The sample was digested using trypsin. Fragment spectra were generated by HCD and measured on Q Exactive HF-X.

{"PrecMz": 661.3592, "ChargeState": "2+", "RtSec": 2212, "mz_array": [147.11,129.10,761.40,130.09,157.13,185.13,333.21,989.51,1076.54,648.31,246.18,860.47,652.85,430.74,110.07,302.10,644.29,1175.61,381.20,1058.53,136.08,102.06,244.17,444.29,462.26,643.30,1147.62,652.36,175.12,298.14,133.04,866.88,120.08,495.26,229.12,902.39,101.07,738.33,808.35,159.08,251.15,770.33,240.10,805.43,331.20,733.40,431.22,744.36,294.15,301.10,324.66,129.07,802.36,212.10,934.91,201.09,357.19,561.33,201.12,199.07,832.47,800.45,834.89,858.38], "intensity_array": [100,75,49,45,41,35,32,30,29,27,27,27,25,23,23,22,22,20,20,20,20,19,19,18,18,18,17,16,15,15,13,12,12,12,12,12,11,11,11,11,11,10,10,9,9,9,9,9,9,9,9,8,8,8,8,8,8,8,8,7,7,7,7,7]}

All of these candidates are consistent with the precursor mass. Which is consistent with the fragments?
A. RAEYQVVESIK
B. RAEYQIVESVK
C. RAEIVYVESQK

B = RAEYQIVESVK. Matching the b and y ions to the spectrum gives 5 for A, 16 for B and 3 for C.

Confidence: 0.99
Fragment matches: 101.07 imm. Q; 102.06 imm. E; 129.10 y1-H2O; 130.09 y1-NH3; 136.08 imm. Y; 147.11 y1; 201.09 int AE; 201.12 int VE-CO; 229.12 int VE; 246.18 y2; 324.66 b5²⁺; 333.21 y3; 357.19 b3; 381.20 b6²⁺; 430.74 b7²⁺; 462.26 y4; 495.26 b8²⁺; 561.33 y5; 648.31 b5; 652.85 precursor-NH3²⁺; 733.40 a6; 761.40 b6; 832.47 a7; 860.47 b7; 989.51 b8; 1058.53 b9-H2O; 1076.54 b9; 1147.62 a10; 1175.61 b10